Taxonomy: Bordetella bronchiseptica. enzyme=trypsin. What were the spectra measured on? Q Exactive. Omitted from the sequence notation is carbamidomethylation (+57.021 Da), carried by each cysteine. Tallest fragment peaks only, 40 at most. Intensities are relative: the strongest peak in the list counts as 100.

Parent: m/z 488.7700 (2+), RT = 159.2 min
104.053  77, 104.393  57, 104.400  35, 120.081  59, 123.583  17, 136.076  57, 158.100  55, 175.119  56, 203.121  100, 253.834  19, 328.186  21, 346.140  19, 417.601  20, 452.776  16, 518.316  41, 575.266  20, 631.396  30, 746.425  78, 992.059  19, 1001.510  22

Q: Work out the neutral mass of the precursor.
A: The m/z less the proton mass (1.00728), all multiplied by 2, is 975.525 Da.

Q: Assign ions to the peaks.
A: 104.053: imm(M) | 175.119: y1 | 203.121: a2 | 328.186: internal-VDI | 346.140: b3 | 518.316: y4 | 631.396: y5 | 746.425: y6

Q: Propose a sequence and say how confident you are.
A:
1. MVDIVMIR: 99%

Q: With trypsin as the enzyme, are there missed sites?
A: No.

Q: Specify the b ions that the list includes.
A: b3.

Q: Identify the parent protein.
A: Ornithine carbamoyltransferase (argF, Q7WKW6), residues 105 to 112.

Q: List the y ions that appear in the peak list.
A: y1, y4, y5 and y6.